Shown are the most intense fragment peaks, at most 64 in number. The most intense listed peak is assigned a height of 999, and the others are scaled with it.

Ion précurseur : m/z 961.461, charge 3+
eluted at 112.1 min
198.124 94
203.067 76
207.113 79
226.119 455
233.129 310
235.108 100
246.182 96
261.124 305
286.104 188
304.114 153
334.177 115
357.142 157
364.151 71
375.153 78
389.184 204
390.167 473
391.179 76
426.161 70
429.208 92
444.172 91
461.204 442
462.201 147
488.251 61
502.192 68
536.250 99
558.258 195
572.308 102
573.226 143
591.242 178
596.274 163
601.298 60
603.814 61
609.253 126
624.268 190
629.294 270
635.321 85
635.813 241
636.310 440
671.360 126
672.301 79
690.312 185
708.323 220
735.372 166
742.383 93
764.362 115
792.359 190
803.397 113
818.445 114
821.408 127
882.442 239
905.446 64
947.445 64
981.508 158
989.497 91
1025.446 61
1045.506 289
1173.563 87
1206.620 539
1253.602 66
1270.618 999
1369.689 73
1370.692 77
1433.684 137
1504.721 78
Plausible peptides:
#1 SDTASFVLPAPYEAYPQYFVNM(ox)EVK (99%)
Mods: oxidation on M22
Elemental formula: C134H192N28O41S
Matched intensity: 85%
Cleavages seen: 16 of 24
Measured neutral mass: 2881.361 Da
Annotation:
198.124 94 = int(PQ-CO)
203.067 76 = b2
207.113 79 = int(SF-CO)
226.119 455 = int(PQ)
233.129 310 = int(PY-CO)
235.108 100 = int(SF)
246.182 96 = y2
261.124 305 = int(PY)
286.104 188 = b3-H2O
304.114 153 = b3
334.177 115 = int(SFV)
357.142 157 = b4-H2O
364.151 71 = int(YEA)
375.153 78 = b4
389.184 204 = int(YPQ)
390.167 473 = int(PYE)
391.179 76 = ?
426.161 70 = ?
429.208 92 = ?
444.172 91 = b5-H2O
461.204 442 = int(APYE)
462.201 147 = ?
488.251 61 = ?
502.192 68 = ?
536.250 99 = int(PQYF)
558.258 195 = int(PAPYE)
572.308 102 = y5-CH4SO
573.226 143 = ?
591.242 178 = b6-H2O
596.274 163 = ?
601.298 60 = ?
603.814 61 = y10-CH4SO^2
609.253 126 = b6
624.268 190 = int(PYEAY)
629.294 270 = int(PAPYEA)
635.321 85 = int(PQYFV)
635.813 241 = y10^2
636.310 440 = y5
671.360 126 = ?
672.301 79 = ?
690.312 185 = b7-H2O
708.323 220 = b7
735.372 166 = y6
742.383 93 = ?
764.362 115 = ?
792.359 190 = ?
803.397 113 = b8-H2O
818.445 114 = y7-CH4SO
821.408 127 = b8
882.442 239 = y7
905.446 64 = ?
947.445 64 = y15^2
981.508 158 = y8-CH4SO
989.497 91 = b10
1025.446 61 = ?
1045.506 289 = y8
1173.563 87 = y9
1206.620 539 = y10-CH4SO
1253.602 66 = y10-NH3
1270.618 999 = y10
1369.689 73 = y11-CH4SO
1370.692 77 = y11-CH4SO iso1
1433.684 137 = y11
1504.721 78 = y12

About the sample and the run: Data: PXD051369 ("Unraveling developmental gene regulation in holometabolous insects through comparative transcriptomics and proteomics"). The sample was obtained from Bombyx mori. Experimental condition: material: whole animal; time: pupa, day 3 post-pupation; stage: pupa. The digestion used trypsin. Instrument: Orbitrap Exploris 480, HCD.